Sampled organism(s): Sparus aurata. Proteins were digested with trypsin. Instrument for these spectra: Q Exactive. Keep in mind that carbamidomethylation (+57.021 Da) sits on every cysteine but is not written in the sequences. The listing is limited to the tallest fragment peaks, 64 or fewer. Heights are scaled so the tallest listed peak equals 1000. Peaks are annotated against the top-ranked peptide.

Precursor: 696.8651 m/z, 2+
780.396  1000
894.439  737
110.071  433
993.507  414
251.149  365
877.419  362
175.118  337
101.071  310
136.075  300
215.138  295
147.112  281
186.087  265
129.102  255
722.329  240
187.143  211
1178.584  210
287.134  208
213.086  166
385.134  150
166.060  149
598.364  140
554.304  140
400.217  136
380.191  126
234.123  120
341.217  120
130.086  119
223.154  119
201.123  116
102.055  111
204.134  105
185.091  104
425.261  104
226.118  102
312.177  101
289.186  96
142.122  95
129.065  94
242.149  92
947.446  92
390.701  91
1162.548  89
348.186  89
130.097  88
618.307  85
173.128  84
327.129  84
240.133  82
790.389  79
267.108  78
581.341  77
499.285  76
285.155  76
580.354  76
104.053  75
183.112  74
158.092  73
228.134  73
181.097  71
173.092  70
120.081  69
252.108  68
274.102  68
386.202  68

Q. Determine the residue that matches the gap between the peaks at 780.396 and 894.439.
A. Subtraction gives 114.043, which matches the residue mass of asparagine (N) (114.043).

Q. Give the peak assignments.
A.
- imm(Q), 101.071
- imm(E), 102.055
- imm(H), 110.071
- y1-NH3, 158.092
- y1, 175.118
- int. GQ, 186.087
- a2, 187.143
- b2, 215.138
- int. LH-CO, 223.154
- int. QV, 228.134
- int. LH, 251.149
- int. GQV, 285.155
- int. TGQ, 287.134
- y2, 312.177
- int. ELH, 380.191
- int. TGQV, 386.202
- y6²⁺, 390.701
- b4, 400.217
- y3, 425.261
- b5, 499.285
- y4, 554.304
- y6, 780.396
- y7-NH3, 877.419
- y7, 894.439
- y8, 993.507
- y10, 1178.584

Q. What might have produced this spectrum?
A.
1. LTGQVNPEELHR	almost certain

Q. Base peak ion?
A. The ion observed at m/z 780.396 is y6. It represents the last 6 residues (PEELHR), charge 1+.

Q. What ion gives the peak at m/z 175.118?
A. At m/z 175.118 the ion is y1, which denotes the last residue (R), charge 1+.